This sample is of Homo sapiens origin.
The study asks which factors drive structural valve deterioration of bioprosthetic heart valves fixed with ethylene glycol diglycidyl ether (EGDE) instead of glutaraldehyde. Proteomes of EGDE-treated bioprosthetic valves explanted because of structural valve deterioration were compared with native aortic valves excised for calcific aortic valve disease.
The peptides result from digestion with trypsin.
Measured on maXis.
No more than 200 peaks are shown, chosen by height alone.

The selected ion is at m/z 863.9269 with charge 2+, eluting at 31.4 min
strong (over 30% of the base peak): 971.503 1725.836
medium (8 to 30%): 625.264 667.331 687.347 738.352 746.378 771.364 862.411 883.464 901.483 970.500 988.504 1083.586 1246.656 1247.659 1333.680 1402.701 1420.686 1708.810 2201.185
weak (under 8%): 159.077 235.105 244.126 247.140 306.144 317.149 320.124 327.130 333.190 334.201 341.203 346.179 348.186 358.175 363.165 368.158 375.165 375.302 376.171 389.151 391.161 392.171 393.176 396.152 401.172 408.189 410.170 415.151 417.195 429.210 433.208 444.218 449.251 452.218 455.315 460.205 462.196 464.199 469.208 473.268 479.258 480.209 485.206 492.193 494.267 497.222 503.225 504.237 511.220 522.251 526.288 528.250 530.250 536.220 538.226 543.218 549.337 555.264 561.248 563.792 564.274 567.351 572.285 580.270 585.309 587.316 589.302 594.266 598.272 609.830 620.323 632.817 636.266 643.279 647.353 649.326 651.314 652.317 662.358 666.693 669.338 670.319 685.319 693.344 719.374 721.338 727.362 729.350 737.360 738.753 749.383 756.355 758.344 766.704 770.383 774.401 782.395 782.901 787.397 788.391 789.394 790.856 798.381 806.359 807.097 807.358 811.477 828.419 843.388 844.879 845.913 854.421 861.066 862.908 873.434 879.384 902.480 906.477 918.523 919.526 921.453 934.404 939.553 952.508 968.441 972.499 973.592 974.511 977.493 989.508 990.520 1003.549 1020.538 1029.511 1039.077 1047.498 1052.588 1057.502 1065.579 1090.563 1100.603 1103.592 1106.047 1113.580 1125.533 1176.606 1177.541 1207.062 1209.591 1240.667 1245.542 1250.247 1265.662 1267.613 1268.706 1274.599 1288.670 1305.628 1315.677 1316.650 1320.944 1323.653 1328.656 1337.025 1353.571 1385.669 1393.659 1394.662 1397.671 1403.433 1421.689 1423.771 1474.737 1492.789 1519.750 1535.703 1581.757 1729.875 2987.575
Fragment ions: nothing assigned
First choice: no reliable match